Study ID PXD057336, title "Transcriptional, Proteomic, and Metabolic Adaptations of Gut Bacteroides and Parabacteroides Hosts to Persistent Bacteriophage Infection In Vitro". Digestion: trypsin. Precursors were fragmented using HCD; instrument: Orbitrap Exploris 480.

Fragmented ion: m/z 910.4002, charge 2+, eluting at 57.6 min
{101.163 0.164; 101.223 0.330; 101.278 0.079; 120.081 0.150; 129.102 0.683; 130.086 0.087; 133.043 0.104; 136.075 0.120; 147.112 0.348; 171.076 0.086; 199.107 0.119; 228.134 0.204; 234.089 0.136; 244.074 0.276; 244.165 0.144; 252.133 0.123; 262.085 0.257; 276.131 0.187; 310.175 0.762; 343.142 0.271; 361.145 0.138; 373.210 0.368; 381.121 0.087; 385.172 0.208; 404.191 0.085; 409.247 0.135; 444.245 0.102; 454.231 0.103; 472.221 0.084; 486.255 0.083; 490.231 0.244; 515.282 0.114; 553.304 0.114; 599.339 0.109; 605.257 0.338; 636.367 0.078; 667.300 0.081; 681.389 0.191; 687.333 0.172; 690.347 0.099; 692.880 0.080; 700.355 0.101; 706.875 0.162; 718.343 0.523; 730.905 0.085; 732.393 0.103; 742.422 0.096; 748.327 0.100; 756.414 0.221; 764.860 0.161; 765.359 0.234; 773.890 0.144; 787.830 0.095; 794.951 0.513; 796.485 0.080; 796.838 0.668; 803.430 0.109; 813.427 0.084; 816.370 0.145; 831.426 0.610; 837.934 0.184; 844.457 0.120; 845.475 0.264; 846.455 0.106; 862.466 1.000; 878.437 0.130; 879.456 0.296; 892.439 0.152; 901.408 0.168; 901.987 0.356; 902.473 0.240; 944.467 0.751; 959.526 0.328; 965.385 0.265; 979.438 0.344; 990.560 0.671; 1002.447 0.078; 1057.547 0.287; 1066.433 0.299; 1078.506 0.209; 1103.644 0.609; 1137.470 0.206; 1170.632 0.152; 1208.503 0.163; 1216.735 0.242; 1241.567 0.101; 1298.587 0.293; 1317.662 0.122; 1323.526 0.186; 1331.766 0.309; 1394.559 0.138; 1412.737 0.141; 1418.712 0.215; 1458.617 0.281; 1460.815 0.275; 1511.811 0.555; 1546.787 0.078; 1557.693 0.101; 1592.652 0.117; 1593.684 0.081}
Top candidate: INPTADAATGC(cam)GYMSYK
Match confidence: leaning
Other contenders: INPTADAATGC(cam)GYM(ox)AYK (doubtful)
Different peptides fit this precursor.
Fragment matches, taking the likeliest candidate:
ion	m/z
y1+	147.11
y2+	310.18
y6+	748.33
y8+	965.39
y9+	1066.43
y10+	1137.47
y11+	1208.50
y12+	1323.53
y13+	1394.56
y15+	1592.65
y15++	796.84
b2+	228.13
y1-H2O+	129.10
y1-NH3+	130.09
y15-H2O++	787.83
prec-H2O++	901.41
C(cam) immonium	133.04
Y immonium	136.08